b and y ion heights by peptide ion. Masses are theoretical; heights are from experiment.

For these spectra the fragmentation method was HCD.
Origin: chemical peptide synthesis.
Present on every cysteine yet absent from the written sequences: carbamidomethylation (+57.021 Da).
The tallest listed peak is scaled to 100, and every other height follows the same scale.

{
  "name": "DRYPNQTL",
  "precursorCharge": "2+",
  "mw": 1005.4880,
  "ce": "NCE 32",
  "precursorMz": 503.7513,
  "mass": [132.102,233.150,266.629,272.135,323.651,387.680,435.199,438.204,532.251,572.304,646.294,735.367,774.353,875.401],
  "rel": [31,43,4,30,38,17,78,7,6,2,100,1,88,15],
  "annotation": ["y1","y2","b4++","b2","b5++","b6++","b3","b7++","b4","y5","b5","y6","b6","b7"]
}

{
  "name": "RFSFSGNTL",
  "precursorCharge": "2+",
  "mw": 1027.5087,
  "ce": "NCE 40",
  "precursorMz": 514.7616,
  "mass": [132.102,233.150,304.177,313.158,391.209,449.214,538.277,625.309,638.314,682.331,796.374,897.421],
  "rel": [49,32,10,2,38,2,45,43,2,91,100,5],
  "annotation": ["y1","y2","b2","b5++","b3","b8++","b4","b5","y6","b6","b7","b8"]
}

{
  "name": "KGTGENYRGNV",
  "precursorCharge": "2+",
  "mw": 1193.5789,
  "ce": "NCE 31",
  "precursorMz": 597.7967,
  "mass": [186.124,287.171,445.252,453.725,473.235,539.257,608.315,722.358,851.401,908.422,1009.470,1066.491],
  "rel": [20,5,5,8,14,26,12,20,8,29,38,100],
  "annotation": ["b2","b3","y4","b8++","b5","b10++","y5","y6","y7","y8","y9","y10"]
}

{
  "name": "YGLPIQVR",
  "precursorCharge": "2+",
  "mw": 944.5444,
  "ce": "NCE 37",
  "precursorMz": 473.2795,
  "mass": [175.119,221.092,274.187,306.695,402.246,515.330,612.383,725.467,782.488],
  "rel": [14,27,4,16,25,21,100,4,14],
  "annotation": ["y1","b2","y2","y5++","y3","y4","y5","y6","y7"]
}

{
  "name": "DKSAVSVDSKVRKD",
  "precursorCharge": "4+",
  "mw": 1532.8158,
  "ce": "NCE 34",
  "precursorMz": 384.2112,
  "mass": [244.129,262.140,323.206,331.161,366.722,402.198,418.241,424.235,473.769,501.267,645.404,732.436,847.463],
  "rel": [30,9,17,17,100,98,28,98,24,37,29,66,82],
  "annotation": ["b2","y2","y5++","b3","y6++","b4","y3","y7++","y8++","b5","y5","y6","y7"]
}

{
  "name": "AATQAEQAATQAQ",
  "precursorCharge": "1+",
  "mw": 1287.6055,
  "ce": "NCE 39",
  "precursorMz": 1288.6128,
  "mass": [143.081,147.076,218.114,244.129,346.172,372.188,443.225,447.220,518.257,572.267,589.294,700.326,771.363,842.400],
  "rel": [55,35,31,44,13,100,84,13,5,31,7,18,15,2],
  "annotation": ["b2","y1","y2","b3","y3","b4","b5","y4","y5","b6","y6","b7","b8","b9"]
}

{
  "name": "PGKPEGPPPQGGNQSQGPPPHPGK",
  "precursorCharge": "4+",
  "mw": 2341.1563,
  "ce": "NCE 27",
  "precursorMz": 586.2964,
  "mass": [147.113,155.081,204.134,283.176,283.650,301.187,316.679,332.177,365.206,380.229,380.703,393.716,429.229,438.246,457.746,493.259,501.262,509.272,521.769,528.262,535.299,550.280,560.613,565.291,566.293,592.964,607.302,622.313,632.352,650.823,663.346,671.331,679.334,681.333,687.336,714.847,729.404,743.363,749.042,760.399,778.876,786.426,791.890,807.387,840.416,914.484,985.510,1001.516],
  "rel": [3,11,4,23,2,49,4,41,42,3,58,20,15,5,5,28,5,9,5,2,14,9,4,2,17,3,20,2,46,3,21,32,21,11,4,20,60,9,5,5,10,100,65,16,35,11,3,9],
  "annotation": ["y1","b2","y2","b3","b6++","y3","y6++","b7++","y7++","b4","b8++","y8++","b9++","y4","y9++","b10++","y10++","b5","b11++","y16+++","y5","b12++","y17+++","y11++","b6","y18+++","b13++","y12++","y6","y13++","b7","b14++","y14++","b21+++","y21+++","b15++","y7","y15++","y23+++","b8","b16++","y8","y16++","b17++","y17++","y9","b10","y10"]
}

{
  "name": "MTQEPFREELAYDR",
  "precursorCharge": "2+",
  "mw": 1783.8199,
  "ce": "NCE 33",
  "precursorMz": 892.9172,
  "mass": [175.119,233.095,290.146,361.154,453.209,490.197,524.246,526.262,574.756,631.298,637.330,648.323,712.844,766.373,776.873,827.397,890.419,895.416,1019.461,1148.504,1261.588,1295.638,1332.625,1495.689,1610.716],
  "rel": [100,6,7,8,7,9,9,3,3,3,22,69,4,12,6,4,5,13,5,15,9,2,13,5,43],
  "annotation": ["y1","b2","y2","b3","y3","b4","y4","y8++","b9++","b10++","y5","y10++","y11++","y6","y12++","y13++","b7","y7","b8","b9","b10","y10","b11","b12","b13"]
}

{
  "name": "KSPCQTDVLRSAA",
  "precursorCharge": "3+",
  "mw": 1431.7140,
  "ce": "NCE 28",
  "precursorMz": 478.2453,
  "mass": [161.092,216.134,237.112,301.142,308.692,313.187,351.666,404.225,409.179,458.713,473.218,517.309,593.306,601.276,609.301,616.378,636.822,672.340,702.324,731.405,817.351,832.452,916.419],
  "rel": [3,13,3,7,7,4,13,23,3,3,16,100,10,23,10,67,9,19,5,56,36,26,4],
  "annotation": ["y2","b2","b4++","b5++","y6++","b3","b6++","y4","b7++","b8++","b4","y5","b10++","b5","y11++","y6","b11++","b12++","b6","y7","b7","y8","b8"]
}

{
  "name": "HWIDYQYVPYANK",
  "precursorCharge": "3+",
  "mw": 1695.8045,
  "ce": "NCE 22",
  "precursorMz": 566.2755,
  "mass": [261.156,296.658,324.146,332.193,346.192,358.164,422.193,437.230,495.256,503.725,552.257,553.259,592.309,691.377,715.320,843.378,854.441,1006.442,1105.510],
  "rel": [2,19,1,2,5,3,14,1,1,19,12,7,100,12,10,33,19,29,5],
  "annotation": ["y2","y5++","b2","y3","y6++","b5++","b6++","b3","y4","b7++","b4","b8++","y5","y6","b5","b6","y7","b7","b8"]
}

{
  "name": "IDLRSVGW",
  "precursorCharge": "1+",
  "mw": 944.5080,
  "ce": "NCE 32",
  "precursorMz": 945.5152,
  "mass": [229.118,262.119,498.303,585.336,604.320,684.404,717.404,741.425],
  "rel": [2,2,4,1,1,1,100,1],
  "annotation": ["b2","y2","b4","b5","y5","b6","y6","b7"]
}

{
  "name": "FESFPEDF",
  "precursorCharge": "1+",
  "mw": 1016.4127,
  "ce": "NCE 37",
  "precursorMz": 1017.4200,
  "mass": [166.086,277.118,281.113,364.150,410.156,507.209,608.271,654.277],
  "rel": [46,100,20,34,7,45,2,2],
  "annotation": ["y1","b2","y2","b3","y3","y4","b5","y5"]
}

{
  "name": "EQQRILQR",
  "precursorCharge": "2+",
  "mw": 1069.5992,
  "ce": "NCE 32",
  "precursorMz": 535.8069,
  "mass": [175.119,258.108,303.178,407.256,416.262,471.286,529.346,542.268,655.352,768.436,896.495],
  "rel": [100,7,21,9,38,58,39,14,10,22,61],
  "annotation": ["y1","b2","y2","y6++","y3","y7++","y4","b4","b5","b6","b7"]
}